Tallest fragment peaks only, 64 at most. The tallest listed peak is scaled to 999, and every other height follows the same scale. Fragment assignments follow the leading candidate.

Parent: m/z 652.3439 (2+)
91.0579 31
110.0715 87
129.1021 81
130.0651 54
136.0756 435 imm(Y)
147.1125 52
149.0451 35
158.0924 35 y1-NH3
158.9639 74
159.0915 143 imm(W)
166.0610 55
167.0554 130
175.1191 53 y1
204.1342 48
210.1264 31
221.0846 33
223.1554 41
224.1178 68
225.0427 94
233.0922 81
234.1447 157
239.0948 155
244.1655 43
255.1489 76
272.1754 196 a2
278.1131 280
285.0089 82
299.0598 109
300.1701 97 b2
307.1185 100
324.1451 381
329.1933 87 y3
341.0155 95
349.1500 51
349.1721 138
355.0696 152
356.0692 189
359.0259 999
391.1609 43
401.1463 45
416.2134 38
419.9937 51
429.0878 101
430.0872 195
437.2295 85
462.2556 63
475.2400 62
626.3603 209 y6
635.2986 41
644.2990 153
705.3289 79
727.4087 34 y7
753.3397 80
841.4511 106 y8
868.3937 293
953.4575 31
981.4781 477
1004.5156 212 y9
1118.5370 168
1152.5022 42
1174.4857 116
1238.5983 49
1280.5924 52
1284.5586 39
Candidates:
  WLYNTPTVPGR (near certain, 98%)
Monoisotopic mass: 1302.6721 Da
Mass error: +0.9 ppm
Cleavages seen: 6 of 10
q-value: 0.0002
From protein: Poly(R)-hydroxyalkanoic acid synthase (phbC, A0A2K5APY0)
Protein's organism: Candidatus Nitrosocaldus
Order taken from the database: W1-L2, P6-V8, P9-G10

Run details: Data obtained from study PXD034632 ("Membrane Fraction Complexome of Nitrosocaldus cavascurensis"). Organism: Candidatus Nitrosocaldus cavascurensis. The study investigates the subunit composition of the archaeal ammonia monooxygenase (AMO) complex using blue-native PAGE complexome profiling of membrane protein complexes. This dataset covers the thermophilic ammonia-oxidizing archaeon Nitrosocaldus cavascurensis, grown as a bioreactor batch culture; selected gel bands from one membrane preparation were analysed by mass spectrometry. Sample details: material: cell membrane fraction; medium: freshwater medium with 1 mM ammonium chloride and 1 mM pyruvate; setting: bioreactor batch culture at 68 °C, pH 7.0; extract: n-dodecyl-beta-D-maltoside solubilized membrane proteins, blue-native PAGE gel bands. Digestion of the proteins employed trypsin. Spectra were acquired on Q Exactive HF. The software merged each recognised isotope cluster into one peak at charge 1.